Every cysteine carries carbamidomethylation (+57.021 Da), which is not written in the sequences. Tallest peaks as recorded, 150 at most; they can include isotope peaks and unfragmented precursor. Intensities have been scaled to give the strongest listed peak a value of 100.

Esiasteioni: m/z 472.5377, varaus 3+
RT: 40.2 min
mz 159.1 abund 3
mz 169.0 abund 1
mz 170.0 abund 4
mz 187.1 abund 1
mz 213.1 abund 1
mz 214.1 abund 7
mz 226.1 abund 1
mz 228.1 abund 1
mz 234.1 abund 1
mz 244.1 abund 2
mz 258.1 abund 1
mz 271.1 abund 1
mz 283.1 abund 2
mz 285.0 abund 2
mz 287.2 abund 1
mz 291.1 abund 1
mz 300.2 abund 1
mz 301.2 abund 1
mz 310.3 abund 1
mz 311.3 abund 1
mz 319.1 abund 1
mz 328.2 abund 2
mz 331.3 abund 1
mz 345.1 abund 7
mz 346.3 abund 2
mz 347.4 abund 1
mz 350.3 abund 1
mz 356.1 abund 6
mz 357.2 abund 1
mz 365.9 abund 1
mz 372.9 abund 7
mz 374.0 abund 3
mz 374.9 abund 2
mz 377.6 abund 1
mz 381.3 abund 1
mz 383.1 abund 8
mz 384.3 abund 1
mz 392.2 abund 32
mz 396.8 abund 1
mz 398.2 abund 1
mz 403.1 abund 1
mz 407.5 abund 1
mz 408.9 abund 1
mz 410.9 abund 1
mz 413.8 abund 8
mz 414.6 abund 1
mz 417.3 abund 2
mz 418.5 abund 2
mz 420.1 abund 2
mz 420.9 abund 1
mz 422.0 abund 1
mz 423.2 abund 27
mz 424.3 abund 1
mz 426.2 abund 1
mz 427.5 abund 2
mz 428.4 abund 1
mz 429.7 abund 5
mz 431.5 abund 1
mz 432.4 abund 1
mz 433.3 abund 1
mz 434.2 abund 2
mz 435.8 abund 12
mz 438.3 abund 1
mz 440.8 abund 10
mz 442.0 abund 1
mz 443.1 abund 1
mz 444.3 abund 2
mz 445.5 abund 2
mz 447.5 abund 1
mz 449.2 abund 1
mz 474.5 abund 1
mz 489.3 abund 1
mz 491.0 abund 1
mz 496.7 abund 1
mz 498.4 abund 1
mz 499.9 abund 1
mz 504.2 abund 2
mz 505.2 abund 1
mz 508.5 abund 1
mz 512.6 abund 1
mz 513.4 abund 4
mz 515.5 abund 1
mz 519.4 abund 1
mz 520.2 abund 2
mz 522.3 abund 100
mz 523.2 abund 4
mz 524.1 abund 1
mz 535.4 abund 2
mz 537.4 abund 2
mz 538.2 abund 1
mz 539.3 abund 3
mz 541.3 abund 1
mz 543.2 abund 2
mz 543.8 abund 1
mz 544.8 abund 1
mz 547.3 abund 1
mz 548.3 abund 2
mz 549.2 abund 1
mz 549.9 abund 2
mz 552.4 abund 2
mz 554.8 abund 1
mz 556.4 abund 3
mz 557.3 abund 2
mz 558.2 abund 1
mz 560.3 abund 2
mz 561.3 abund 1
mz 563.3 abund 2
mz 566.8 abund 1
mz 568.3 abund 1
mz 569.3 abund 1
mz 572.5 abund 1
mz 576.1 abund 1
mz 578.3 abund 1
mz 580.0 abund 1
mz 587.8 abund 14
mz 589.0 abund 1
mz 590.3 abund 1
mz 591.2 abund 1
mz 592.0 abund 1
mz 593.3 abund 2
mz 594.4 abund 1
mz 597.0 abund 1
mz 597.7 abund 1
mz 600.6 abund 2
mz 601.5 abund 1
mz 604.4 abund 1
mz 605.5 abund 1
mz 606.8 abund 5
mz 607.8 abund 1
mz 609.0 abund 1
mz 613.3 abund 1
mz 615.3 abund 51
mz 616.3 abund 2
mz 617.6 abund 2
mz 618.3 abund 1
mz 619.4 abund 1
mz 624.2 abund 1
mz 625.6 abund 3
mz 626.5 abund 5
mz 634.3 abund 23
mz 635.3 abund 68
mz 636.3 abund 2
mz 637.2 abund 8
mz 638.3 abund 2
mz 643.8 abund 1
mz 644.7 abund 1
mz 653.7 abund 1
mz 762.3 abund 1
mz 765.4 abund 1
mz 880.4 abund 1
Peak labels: 637.2 y6, 383.1 y7 2+, 440.8 y8 2+, 522.3 y9 2+, 615.3 y10 2+, 635.3 b10 2+, 513.4 y9-H2O 2+, 634.3 b4-NH3, 345.1 a2, 638.3 y6 isotope
Best match: WWYDKGECGSK, probability 0.99
Elemental formula: C64H86N16O19S
Monoisotopic mass: 1414.5976 Da
Precursor error: -4.5 ppm
Matched intensity: 49%
Bond coverage: 6 of 10
Precursor neutral mass: 1414.591 Da
Order not fixed by the main ion series: G6-S10

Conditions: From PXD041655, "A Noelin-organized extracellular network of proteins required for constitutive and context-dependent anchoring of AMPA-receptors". Species listed for the study: Mus musculus and Rattus norvegicus. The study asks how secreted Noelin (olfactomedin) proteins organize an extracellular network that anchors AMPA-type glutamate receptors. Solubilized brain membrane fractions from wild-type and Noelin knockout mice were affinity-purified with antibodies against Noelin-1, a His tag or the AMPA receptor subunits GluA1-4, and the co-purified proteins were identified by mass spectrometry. Conditions of this sample: method: Orbitrap Elite, nanoLC-MS/MS, CID top-10, positive; genotype: wild type; treatment: affinity purification with anti-His-tag antibody. Digestion of the proteins employed trypsin. Fragment ions were generated by CID. Fragment m/z values are accurate only to about 0.5.